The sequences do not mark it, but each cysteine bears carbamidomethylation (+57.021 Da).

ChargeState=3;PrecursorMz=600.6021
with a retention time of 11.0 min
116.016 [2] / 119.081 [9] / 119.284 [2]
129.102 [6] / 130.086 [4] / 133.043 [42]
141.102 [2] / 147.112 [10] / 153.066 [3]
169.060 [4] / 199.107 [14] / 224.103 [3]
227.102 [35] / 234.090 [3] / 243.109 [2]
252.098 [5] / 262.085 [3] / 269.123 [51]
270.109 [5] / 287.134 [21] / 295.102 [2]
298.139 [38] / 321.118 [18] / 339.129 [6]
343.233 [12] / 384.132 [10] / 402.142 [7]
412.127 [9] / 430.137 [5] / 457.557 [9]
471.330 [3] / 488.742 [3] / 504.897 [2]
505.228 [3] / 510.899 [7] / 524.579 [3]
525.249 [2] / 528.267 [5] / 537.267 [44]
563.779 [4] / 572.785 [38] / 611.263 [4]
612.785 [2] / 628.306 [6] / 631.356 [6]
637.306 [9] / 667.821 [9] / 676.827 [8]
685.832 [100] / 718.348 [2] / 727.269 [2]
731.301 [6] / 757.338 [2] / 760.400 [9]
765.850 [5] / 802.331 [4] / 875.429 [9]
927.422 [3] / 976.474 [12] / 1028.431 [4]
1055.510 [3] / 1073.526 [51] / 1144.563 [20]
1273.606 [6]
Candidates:
1. [-18.0106]-EGTCPEAPTDECKPVK | 70%
Measured neutral mass: 1798.784 Da
Annotation: [(129.102, "y1-H2O"), (130.086, "y1-NH3"), (133.043, "imm(C(cam))"), (147.112, "y1"), (169.060, "b2"), (199.107, "int. PT"), (227.102, "int. PE"), (234.090, "int. TC-CO"), (252.098, "b3-H2O"), (262.085, "int. TC"), (270.109, "b3"), (298.139, "int. PEA"), (343.233, "y3"), (402.142, "a4"), (412.127, "b4-H2O"), (430.137, "b4"), (471.330, "y4"), (488.742, "y8(2+)"), (510.899, "y13(3+)"), (528.267, "y9-H2O(2+)"), (537.267, "y9(2+)"), (563.779, "y10-H2O(2+)"), (572.785, "y10(2+)"), (611.263, "int. PEAPTD"), (628.306, "y11-H2O(2+)"), (631.356, "y5"), (637.306, "y11(2+)"), (676.827, "y12-H2O(2+)"), (685.832, "y12(2+)"), (727.269, "b7"), (731.301, "int. PTDECK"), (757.338, "y13-NH3(2+)"), (760.400, "y6"), (765.850, "y13(2+)"), (875.429, "y7"), (976.474, "y8"), (1055.510, "y9-H2O"), (1073.526, "y9"), (1144.563, "y10"), (1273.606, "y11")]

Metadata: Species: Homo sapiens. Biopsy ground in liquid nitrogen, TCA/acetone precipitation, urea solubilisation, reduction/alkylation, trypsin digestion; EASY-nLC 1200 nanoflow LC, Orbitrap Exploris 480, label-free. Conditions of this sample: material: colon biopsy tissue; clinical group: severe ulcerative colitis; treatment: none (no infliximab history). For digestion, trypsin was used. Fragmentation: HCD; instrument: Orbitrap Exploris 480.